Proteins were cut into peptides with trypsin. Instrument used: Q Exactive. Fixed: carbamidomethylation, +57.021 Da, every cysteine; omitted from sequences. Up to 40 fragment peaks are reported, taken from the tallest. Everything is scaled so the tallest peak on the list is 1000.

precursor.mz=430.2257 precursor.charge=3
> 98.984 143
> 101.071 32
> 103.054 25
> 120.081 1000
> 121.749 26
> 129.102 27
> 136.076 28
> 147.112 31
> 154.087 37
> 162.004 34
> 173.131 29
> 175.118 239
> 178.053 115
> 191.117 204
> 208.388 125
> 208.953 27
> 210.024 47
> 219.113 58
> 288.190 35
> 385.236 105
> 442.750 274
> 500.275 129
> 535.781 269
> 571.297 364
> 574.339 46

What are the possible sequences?
1. FAADDRIPLDR	99%

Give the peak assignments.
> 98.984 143 [?]
> 101.071 32 [?]
> 103.054 25 [?]
> 120.081 1000 [imm. F]
> 121.749 26 [?]
> 129.102 27 [?]
> 136.076 28 [?]
> 147.112 31 [?]
> 154.087 37 [?]
> 162.004 34 [?]
> 173.131 29 [?]
> 175.118 239 [y1]
> 178.053 115 [?]
> 191.117 204 [a2]
> 208.388 125 [?]
> 208.953 27 [?]
> 210.024 47 [?]
> 219.113 58 [b2]
> 288.190 35 [?]
> 385.236 105 [y6++]
> 442.750 274 [y7++]
> 500.275 129 [?]
> 535.781 269 [y9++]
> 571.297 364 [y10++]
> 574.339 46 [?]

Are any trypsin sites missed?
Missed sites: 1, after R6.

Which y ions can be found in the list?
y1, y6, y7, y9 and y10.

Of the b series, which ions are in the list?
b2.